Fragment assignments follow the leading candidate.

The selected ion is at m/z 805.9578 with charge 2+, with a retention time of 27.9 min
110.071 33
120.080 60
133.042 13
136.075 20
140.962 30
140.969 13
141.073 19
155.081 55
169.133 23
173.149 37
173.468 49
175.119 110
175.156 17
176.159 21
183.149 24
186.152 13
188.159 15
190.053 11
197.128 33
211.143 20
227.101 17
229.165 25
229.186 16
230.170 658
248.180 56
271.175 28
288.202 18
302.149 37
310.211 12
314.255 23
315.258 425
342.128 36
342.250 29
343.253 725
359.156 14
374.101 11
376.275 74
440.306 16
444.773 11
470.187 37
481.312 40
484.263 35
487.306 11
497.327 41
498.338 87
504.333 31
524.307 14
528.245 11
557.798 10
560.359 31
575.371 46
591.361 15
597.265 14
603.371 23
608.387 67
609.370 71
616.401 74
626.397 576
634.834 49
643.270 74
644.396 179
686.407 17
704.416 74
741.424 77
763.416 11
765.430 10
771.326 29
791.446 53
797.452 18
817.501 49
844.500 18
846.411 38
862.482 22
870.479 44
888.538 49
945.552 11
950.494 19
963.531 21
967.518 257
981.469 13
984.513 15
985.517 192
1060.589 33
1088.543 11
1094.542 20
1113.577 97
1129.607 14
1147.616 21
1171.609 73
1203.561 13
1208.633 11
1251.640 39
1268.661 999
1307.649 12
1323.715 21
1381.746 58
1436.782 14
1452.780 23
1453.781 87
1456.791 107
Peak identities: 175.119 is y1 +R, 288.202 is y2 +I, 498.338 is y4 +PI, 626.397 is y5 +Q, 741.424 is y6 +D, 967.518 is y8 +PE, 484.263 is y8^2+, 557.798 is y9^2+ +F, 1171.609 is y10 +G, 1268.661 is y11 +P, 634.834 is y11^2+, 343.253 is b1 +[+229.1629]-L, 440.306 is b2 +P, 497.327 is b3 +G, 644.396 is b4 +F, 985.517 is b7 +PED, 1113.577 is b8 +Q, 1323.715 is b10 +PI, 271.175 is y2-NH3, 481.312 is y4-NH3, 609.370 is y5-NH3, 950.494 is y8-NH3, 1251.640 is y11-NH3, 315.258 is a1, 616.401 is a4, 155.081 is internal-PG, 183.149 is internal-PI-CO, 211.143 is internal-PI, 227.101 is internal-PE, 302.149 is internal-PGF, 342.128 is internal-PED, 470.187 is internal-PEDQ, 528.245 is internal-PGFPE, 643.270 is internal-PGFPED, 120.080 is Imm-F, 230.170 is tag ion
Potential peptides:
* [+229.1629]-LPGFPEDQPIIR: very strong
Modified residues: a TMT 6/10/11-plex tag on the N-terminus
Mass error: -1.3 ppm
Share of listed intensity explained: 75%
Cleavages seen: 9 of 11
Observed mass: 1609.901 Da

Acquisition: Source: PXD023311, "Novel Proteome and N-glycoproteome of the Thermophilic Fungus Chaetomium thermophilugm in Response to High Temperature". Derived from Thermochaetoides thermophila. Sample details: strain: CGMCC 3.17990; material: mycelium; medium: CCM medium; time: 3 days growth; temperature: 30, 50 and 55 °C mixed in one TMT set; fraction: 6. The protein sample was treated with trypsin for digestion. Instrument = Q Exactive Plus; fragmentation = HCD.